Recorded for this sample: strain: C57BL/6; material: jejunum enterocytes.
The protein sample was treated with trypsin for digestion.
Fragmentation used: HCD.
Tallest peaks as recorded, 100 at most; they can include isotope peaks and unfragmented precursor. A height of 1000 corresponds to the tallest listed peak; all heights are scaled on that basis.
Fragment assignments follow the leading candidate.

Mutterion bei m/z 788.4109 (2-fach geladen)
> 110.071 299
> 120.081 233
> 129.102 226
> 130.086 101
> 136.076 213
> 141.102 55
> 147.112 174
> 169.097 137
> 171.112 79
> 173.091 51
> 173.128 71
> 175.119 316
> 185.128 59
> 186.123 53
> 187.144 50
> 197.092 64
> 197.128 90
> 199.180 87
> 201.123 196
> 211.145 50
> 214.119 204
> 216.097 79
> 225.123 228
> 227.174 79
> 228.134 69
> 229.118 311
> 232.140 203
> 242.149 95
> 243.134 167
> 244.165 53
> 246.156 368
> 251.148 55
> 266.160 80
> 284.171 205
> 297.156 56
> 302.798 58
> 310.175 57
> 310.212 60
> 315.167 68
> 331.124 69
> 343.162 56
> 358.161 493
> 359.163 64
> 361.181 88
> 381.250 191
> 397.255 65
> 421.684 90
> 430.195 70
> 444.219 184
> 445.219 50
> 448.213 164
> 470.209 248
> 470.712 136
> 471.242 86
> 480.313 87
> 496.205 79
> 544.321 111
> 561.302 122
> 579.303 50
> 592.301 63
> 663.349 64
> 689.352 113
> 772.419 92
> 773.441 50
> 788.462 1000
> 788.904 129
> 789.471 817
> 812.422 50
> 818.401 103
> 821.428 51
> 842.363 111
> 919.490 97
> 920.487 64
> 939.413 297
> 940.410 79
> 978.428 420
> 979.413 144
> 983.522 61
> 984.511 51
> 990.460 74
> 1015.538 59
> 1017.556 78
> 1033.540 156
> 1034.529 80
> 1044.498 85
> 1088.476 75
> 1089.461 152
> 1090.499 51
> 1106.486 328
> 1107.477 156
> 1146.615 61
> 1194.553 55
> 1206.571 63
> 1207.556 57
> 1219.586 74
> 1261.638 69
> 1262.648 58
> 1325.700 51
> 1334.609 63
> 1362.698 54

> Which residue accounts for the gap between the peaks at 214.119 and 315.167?
Difference 101.048, in line with threonine (T) (residue mass 101.048).

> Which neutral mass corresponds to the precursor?
That works out to 1574.807 Da: (m/z − 1.00728) × 2.

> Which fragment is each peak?
* 147.11 = y1
* 284.17 = y2
* 397.26 = y3
* 544.32 = y4
* 772.42 = y6
* 919.49 = y7
* 1033.54 = y8
* 1146.62 = y9
* 1261.64 = y10
* 1362.70 = y11
* 214.12 = b2
* 315.17 = b3
* 430.20 = b4
* 129.10 = y1-H2O
* 130.09 = y1-NH3
* 266.16 = y2-H2O
* 1015.54 = y8-H2O
* 197.09 = b2-NH3
* 297.16 = b3-H2O
* 186.12 = a2
* 110.07 = imm. H
* 120.08 = imm. F
* 920.49 = y7 13C
* 1262.65 = y10 13C

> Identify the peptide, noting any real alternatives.
VNTDINFEVFIHK
Reliability: 99%
Close rivals: none
Probable co-eluting peptide: IPAYFITVHDPAVPPGEDPDGR, 3+, precursor 788.39. Ions: y1 175.12, b2 211.15, y2 232.14, y4 444.22, y8 842.36, y9 939.41, y12 1206.57